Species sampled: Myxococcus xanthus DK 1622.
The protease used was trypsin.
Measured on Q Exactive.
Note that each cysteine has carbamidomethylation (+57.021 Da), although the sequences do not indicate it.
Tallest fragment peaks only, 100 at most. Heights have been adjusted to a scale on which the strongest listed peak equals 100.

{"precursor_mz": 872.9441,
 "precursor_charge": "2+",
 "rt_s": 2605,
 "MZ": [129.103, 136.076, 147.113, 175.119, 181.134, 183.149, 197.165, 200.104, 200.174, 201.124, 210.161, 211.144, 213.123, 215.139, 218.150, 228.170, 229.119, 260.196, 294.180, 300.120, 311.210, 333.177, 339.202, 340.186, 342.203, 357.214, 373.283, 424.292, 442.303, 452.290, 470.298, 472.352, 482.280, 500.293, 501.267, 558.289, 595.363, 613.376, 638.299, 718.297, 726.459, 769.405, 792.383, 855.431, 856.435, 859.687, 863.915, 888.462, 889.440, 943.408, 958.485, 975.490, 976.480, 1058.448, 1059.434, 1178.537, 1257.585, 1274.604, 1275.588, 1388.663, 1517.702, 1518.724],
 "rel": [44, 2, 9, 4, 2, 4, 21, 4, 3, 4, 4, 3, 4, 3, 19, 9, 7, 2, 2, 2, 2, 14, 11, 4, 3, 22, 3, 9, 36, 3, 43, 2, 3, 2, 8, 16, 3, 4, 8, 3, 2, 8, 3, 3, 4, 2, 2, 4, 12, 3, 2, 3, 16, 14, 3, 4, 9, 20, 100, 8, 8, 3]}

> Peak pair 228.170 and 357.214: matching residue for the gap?
That is a gap of 129.044, so it matches glutamate (E) (residue mass 129.043).

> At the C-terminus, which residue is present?
K, that is, lysine.

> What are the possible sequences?
KVEIPSDSPSFGPAN[+0.9840]AK 99%

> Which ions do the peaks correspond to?
y13 = 1275.588; y1-H2O = 129.103; b4 = 470.298; a4 = 442.303; b3 = 357.214; y2 = 218.150; y6 = 558.289; y10 = 976.480; y3 = 333.177; y9 = 889.440; b3-H2O = 339.202; b2 = 228.170; y1 = 147.113; y13-H2O = 1257.585; y13(2+) = 638.299; b7 = 769.405; y14 = 1388.663; y15 = 1517.702; y5 = 501.267; VE internal = 229.119; y2-NH3 = 201.124; b2-H2O = 210.161; y12 = 1178.537; b8 = 856.435; b3-NH3 = 340.186; b2-NH3 = 211.144; b4-H2O = 452.290; VEI internal = 342.203; y8 = 792.383; a2 = 200.174; PSD internal = 300.120

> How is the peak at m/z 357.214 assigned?
Peak m/z 357.214 -> b3: the first 3 residues (KVE), charge 1+.

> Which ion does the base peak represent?
The ion y13 accounts for m/z 1275.588: the last 13 residues (PSDSPSFGPANAK), charge 1+.

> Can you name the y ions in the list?
y1, y2, y3, y5, y6, y8, y9, y10, y12, y13, y14 and y15.

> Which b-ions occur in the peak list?
b2, b3, b4, b7 and b8.